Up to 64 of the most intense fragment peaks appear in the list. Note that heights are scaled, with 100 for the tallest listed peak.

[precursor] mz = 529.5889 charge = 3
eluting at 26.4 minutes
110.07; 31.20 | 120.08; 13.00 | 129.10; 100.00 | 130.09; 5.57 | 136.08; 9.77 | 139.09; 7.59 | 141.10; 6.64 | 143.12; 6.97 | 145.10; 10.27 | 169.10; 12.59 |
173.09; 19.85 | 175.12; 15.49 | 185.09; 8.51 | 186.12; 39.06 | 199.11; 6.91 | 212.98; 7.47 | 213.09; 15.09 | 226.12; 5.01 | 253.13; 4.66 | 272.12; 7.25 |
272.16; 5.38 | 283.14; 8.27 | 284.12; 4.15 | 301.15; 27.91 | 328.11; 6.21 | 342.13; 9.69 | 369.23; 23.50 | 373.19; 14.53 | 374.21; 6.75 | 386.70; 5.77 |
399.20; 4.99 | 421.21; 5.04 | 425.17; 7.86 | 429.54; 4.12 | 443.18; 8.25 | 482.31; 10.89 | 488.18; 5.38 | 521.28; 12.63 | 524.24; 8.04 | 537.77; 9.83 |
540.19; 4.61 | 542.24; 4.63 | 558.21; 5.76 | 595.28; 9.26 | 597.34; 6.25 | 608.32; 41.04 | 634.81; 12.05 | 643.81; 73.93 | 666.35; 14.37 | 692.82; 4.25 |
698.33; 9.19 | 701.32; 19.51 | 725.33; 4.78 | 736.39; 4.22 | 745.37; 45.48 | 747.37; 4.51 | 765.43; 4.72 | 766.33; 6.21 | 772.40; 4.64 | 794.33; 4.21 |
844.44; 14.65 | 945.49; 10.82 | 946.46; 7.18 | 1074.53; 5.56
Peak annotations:
175.12  y1 +R
374.21  y3 +AQ
521.28  y4 +F
608.32  y5 +S
745.37  y6 +H
373.19  y6^2
844.44  y7 +V
945.49  y8 +T
1074.53  y9 +E
537.77  y9^2
595.28  y10^2 +D
643.81  y11^2 +P
429.54  y11^3
701.32  y12^2 +D
186.12  b2 +GK
301.15  b3 +D
634.81  y11-H2O^2
692.82  y12-NH3^2
169.10  b2-NH3
283.14  b3-H2O
284.12  b3-NH3
185.09  DP-CO internal
213.09  DP internal
328.11  DPD internal
342.13  PDE internal
443.18  PDET internal
542.24  PDETV internal
110.07  immonium H
120.08  immonium F
Suggested sequence: GKDPDETVHSFAQR
Confidence: 99%
Mods: none
Formula: C67H103N21O24
Monoisotopic mass: 1585.7485 Da
Precursor mass error: -2.3 ppm
Explained intensity: 58%
Bond coverage: 11 of 13
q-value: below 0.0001
Protein match: Protoporphyrinogen oxidase (PPOX, P56602)
Location: 139-152
Species: Bos taurus
Precursor neutral mass: 1585.745 Da
Order taken from the database: G1-K2, A12-Q13

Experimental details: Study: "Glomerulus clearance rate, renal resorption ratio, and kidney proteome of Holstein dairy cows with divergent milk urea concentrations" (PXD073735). Sample from Bos taurus. The sample: strain: German Holstein; material: kidney cortex and medulla; medium: total mixed ration, 15% crude protein. Peptides were generated by digestion with trypsin. Analysis was carried out on Q Exactive HF.